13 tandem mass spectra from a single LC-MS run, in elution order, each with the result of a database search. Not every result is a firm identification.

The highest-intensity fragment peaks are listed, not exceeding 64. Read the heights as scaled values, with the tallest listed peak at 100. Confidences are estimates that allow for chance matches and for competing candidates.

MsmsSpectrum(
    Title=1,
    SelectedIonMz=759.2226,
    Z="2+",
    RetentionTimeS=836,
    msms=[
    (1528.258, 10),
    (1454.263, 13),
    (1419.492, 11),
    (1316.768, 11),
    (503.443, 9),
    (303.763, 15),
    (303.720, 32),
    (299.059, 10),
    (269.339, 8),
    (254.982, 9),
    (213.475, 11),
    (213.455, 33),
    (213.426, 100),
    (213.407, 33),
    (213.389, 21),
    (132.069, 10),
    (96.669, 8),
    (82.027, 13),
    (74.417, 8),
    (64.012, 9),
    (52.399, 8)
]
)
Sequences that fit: not identified

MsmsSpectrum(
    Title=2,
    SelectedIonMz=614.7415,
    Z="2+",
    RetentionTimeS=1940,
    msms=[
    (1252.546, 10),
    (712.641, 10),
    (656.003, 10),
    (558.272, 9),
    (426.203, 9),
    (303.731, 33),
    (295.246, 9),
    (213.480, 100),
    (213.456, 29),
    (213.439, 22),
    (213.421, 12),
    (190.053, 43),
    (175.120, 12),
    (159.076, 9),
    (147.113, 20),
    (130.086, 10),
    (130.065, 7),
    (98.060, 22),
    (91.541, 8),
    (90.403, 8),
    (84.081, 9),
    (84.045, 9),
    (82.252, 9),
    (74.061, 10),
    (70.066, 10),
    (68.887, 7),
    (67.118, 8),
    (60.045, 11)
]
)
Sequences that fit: not identified

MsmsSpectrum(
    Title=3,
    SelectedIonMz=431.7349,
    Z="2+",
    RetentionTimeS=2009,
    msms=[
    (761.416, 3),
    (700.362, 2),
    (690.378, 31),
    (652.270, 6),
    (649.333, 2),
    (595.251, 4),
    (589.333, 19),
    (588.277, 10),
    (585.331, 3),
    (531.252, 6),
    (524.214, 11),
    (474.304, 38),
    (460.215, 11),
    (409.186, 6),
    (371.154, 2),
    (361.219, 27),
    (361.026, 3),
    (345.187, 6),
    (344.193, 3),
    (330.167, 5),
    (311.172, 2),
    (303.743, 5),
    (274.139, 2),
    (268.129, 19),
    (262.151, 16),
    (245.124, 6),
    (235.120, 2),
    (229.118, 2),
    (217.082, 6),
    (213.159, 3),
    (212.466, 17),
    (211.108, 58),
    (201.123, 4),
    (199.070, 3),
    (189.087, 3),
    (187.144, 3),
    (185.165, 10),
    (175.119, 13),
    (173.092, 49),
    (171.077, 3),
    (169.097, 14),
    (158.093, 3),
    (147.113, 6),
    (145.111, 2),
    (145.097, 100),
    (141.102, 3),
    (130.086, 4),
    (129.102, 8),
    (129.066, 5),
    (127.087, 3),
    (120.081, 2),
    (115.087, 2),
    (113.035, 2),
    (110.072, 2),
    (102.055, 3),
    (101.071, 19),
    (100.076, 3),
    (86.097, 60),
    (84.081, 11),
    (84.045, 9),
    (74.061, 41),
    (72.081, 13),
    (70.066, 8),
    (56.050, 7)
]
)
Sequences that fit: not identified

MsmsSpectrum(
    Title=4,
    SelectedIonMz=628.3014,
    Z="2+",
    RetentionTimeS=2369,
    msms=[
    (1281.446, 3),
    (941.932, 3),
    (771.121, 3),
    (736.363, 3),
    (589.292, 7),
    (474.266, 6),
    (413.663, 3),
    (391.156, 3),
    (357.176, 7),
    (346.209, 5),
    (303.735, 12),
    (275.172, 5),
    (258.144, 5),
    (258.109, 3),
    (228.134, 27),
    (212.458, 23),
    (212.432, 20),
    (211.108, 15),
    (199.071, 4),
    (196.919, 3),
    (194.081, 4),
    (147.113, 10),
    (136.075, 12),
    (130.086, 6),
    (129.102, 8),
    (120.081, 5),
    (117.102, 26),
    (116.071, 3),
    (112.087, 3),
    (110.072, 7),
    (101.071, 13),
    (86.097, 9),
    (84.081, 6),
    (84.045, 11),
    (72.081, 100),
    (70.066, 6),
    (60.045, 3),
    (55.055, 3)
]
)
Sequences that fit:
1. LNYYPDGSAQK	fairly high, 85%
Mods: none; Cleavages seen: 4 of 10
Assignments: 60.045 is imm(S) | 70.066 is imm(P) | 84.045 is imm(Q-NH3) | 84.081 is imm(K-NH3) | 86.097 is imm(L/I) | 101.071 is imm(Q) | 129.102 is y1-H2O | 130.086 is y1-NH3 | 136.075 is imm(Y) | 147.113 is y1 | 211.108 is b2-NH3 | 228.134 is b2 | 258.144 is y2-NH3 | 275.172 is y2 | 346.209 is y3

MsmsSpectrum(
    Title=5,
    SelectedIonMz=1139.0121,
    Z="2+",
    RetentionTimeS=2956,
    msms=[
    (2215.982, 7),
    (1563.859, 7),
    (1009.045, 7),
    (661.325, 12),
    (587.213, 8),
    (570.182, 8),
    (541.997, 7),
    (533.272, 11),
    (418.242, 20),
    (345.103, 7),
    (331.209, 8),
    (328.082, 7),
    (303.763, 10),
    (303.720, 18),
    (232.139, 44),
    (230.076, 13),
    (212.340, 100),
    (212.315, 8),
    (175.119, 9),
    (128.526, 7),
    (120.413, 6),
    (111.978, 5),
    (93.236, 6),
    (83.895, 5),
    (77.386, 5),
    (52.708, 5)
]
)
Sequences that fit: no confident match

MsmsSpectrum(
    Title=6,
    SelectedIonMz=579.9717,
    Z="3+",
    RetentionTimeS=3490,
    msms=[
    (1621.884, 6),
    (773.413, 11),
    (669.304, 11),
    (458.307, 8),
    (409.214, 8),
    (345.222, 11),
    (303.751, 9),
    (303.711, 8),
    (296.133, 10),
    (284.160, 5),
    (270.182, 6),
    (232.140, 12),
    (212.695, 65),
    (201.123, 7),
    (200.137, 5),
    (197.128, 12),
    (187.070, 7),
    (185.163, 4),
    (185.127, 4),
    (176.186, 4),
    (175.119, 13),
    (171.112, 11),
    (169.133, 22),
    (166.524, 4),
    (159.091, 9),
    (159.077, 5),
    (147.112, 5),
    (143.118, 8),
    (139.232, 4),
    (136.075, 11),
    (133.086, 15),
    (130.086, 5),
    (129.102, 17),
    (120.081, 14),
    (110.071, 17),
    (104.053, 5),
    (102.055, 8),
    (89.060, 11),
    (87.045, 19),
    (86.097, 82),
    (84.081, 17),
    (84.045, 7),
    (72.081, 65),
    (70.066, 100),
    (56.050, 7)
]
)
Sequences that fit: unknown
Several fragments fit a peptide of similar m/z: TGHIMEVPVGEELIGR [z=3] - 159.077 is b2 | 175.119 is y1 | 232.140 is y2 | 296.133 is b3 | 345.222 is y3 | 458.307 is y4 | 669.304 is b6 | 773.413 is y7

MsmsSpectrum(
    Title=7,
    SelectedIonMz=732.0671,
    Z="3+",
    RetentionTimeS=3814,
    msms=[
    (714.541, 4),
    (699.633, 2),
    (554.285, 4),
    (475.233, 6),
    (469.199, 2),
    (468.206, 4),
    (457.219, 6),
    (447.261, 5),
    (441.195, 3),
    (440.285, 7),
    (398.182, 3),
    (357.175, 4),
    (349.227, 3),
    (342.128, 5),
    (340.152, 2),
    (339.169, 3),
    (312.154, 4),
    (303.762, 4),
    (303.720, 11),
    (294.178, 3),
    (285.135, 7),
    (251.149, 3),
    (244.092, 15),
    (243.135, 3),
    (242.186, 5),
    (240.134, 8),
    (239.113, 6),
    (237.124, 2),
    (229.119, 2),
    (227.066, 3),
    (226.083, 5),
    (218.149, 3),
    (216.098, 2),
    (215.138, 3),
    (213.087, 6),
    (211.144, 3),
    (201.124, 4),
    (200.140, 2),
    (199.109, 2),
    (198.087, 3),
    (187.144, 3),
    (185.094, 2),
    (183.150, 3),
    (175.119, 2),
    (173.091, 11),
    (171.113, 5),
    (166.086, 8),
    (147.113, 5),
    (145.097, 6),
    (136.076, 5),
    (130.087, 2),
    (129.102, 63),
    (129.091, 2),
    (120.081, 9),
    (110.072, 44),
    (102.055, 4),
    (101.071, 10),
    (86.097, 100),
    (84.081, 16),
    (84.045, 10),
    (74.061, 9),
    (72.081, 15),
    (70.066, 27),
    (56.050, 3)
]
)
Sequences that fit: no reliable match

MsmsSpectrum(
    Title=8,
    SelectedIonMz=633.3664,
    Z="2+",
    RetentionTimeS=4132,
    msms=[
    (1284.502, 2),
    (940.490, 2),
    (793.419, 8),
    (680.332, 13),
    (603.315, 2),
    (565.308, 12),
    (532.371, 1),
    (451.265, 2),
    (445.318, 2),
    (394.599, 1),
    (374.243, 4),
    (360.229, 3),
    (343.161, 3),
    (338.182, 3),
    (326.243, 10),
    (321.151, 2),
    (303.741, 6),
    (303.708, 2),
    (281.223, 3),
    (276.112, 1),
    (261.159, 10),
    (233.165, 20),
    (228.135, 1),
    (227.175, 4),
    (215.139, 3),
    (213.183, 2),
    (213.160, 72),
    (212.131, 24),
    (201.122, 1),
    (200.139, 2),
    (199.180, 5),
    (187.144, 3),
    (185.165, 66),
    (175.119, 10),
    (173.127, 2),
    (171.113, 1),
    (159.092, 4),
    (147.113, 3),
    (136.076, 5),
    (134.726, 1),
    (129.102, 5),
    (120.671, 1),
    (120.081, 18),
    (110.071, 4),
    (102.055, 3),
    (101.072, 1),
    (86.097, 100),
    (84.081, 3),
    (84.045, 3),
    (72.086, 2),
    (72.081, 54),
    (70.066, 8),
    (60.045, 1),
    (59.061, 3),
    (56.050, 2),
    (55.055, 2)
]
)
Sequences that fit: no confident match

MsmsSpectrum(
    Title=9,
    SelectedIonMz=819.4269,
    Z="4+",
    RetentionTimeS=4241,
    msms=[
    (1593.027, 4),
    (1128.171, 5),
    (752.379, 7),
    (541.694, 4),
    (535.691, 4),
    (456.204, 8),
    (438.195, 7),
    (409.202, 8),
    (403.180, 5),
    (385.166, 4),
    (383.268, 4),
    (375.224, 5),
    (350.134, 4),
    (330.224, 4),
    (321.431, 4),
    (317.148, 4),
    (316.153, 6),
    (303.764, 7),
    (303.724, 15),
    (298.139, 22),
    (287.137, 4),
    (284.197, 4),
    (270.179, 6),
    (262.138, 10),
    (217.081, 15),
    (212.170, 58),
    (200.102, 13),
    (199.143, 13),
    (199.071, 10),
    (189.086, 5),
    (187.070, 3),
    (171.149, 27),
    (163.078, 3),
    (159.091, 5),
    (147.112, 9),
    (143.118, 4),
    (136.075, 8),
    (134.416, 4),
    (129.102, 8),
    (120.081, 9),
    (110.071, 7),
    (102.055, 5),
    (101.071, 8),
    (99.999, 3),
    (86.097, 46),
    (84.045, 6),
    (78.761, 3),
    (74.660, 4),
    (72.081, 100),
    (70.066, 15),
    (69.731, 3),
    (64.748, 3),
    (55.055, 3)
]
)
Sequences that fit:
1. VVAVLVHDENGVAQVATEAHAGQTAWLVFDK	low, 60%
Assignments: 72.081 is imm(V) | 84.045 is imm(E-H2O) | 86.097 is imm(L/I) | 101.071 is imm(Q) | 102.055 is imm(E) | 110.071 is imm(H) | 120.081 is imm(F) | 129.102 is y1-H2O | 147.112 is y1 | 159.091 is imm(W) | 171.149 is a2 | 199.143 is b2 | 200.102 is internal-AQ | 262.138 is y2 | 270.179 is b3 | 284.197 is internal-AVL | 409.202 is y3

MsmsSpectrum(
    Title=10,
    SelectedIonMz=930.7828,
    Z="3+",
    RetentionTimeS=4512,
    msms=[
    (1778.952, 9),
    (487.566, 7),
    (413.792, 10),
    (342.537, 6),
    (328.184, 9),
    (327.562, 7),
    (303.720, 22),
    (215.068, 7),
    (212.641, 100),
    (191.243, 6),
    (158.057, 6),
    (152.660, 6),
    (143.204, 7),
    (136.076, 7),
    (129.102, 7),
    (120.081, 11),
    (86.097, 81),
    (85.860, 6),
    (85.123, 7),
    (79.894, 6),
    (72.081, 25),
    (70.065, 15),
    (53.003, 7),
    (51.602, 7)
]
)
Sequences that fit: unknown

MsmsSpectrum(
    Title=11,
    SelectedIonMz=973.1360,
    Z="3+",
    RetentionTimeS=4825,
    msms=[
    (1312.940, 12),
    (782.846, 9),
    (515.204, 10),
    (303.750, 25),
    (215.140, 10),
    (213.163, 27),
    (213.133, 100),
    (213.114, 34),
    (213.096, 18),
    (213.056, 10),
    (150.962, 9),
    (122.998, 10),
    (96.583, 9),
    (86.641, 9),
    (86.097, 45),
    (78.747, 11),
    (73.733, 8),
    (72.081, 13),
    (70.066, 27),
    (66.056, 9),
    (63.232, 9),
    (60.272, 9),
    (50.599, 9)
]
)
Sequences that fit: unidentified

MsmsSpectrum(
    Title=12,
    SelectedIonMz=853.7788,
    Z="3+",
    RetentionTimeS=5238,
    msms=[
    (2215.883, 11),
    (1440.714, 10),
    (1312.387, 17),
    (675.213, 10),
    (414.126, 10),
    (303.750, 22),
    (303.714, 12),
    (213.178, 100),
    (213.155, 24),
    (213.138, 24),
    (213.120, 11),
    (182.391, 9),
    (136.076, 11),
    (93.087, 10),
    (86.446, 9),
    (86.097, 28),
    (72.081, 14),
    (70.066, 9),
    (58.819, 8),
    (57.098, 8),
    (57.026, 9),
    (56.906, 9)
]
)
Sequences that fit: no confident match

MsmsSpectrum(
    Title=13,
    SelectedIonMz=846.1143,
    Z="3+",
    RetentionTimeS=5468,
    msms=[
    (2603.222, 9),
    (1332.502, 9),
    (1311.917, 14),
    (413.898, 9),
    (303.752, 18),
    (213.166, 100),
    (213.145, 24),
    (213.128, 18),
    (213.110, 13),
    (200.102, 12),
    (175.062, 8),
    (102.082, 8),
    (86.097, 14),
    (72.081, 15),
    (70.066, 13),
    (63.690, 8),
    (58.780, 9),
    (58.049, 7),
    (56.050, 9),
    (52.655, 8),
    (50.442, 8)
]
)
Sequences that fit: unknown

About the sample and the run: Taxonomy: Fructobacillus tropaeoli. Experimental condition: strain: CRL 2034; material: cell-free extract; medium: MRSf; time: 24 h growth; extract: size-exclusion chromatography selenium peak fraction, trypsin digest. Peptides were produced with trypsin as the protease. Fragment spectra were generated by HCD and measured on Q Exactive HF.